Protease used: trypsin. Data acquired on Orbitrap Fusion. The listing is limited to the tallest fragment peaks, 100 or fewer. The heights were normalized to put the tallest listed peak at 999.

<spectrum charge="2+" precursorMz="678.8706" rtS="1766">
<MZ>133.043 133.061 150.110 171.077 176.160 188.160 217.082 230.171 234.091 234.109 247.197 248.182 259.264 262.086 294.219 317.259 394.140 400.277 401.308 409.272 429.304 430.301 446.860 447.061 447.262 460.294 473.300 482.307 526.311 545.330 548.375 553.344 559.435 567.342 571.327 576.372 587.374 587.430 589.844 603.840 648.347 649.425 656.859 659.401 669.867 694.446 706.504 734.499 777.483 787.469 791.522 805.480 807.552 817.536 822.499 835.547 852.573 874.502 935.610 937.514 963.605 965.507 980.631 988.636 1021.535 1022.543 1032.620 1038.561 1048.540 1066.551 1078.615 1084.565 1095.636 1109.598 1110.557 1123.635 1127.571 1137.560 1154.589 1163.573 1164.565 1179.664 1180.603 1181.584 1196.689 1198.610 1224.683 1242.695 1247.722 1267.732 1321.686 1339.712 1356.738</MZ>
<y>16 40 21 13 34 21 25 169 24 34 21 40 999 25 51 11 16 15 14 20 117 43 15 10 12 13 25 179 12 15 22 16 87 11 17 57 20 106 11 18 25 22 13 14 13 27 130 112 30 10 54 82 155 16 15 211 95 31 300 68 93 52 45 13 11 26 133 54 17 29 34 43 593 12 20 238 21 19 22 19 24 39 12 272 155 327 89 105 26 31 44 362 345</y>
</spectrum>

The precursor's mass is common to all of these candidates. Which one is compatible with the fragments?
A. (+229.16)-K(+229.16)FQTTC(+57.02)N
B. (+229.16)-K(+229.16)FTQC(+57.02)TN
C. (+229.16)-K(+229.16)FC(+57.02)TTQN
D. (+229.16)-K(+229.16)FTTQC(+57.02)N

Answer: B
b and y ions with a match: 7 for A, 10 for B, 4 for C and 5 for D.

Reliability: 0.98
Fragment ions:
m/z 133.043: Imm-C(cam)
m/z 133.061: y1
m/z 217.082: y2-17
m/z 230.171: intact tag
m/z 234.109: y2
m/z 394.140: y3
m/z 473.300: b4-18^2+
m/z 482.307: b4^2+
m/z 559.435: a1
m/z 587.430: b1
m/z 603.840: b6-18^2+
m/z 669.867: precursor-18^2+
m/z 706.504: a2
m/z 734.499: b2
m/z 807.552: a3
m/z 817.536: b3-18
m/z 835.547: b3
m/z 935.610: a4
m/z 963.605: b4
m/z 1095.636: a5
m/z 1123.635: b5
m/z 1196.689: a6
m/z 1224.683: b6
m/z 1356.738: precursor